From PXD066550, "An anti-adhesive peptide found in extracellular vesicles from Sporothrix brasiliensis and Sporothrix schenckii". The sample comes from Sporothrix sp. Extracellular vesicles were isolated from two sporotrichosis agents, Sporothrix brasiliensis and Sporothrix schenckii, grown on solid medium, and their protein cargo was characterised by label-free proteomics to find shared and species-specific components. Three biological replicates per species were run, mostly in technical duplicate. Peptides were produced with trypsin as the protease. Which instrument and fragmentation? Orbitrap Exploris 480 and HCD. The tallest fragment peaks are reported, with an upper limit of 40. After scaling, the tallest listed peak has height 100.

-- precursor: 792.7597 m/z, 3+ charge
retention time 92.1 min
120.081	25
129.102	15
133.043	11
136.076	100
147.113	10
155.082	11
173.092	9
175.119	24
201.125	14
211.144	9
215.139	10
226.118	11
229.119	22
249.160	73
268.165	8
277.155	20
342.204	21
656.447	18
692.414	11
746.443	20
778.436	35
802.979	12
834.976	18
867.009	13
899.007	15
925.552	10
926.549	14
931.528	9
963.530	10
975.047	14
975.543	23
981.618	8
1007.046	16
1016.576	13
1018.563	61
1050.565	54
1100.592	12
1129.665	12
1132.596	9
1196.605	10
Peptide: LYSSEQLGDM(+15.99)VRPLDLALALR (confidence 0.99)
Mods: oxidation on M10
Chemical formula: C104H174N28O33S
Calculated monoisotopic mass: 2375.2519 Da
Matched intensity: 74%
Bonds covered: 10 of 20
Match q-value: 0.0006
Measured neutral mass: 2375.257 Da
Stretches of unproven order: L1-Y2, G8-D9, M10-R12, P13-D15, L16-L20
Interpreted peaks: immonium Y 136.076, y1 175.119, internal-LD-CO 201.125, internal-PL 211.144, internal-LD 229.119, a2 249.160, b2 277.155, internal-LDL 342.204, y6 656.447, y12(2+) 692.414, y14(2+) 778.436, y15-CH4SO(2+) 802.979, y15(2+) 834.976, y16-CH4SO(2+) 867.009, y16(2+) 899.007, y17-CH4SO(2+) 931.528, y17(2+) 963.530, y18-CH4SO(2+) 975.047, y18-CH4SO(2+) 13C 975.543, y9 981.618, y18(2+) 1007.046, y19-CH4SO(2+) 1018.563, y19(2+) 1050.565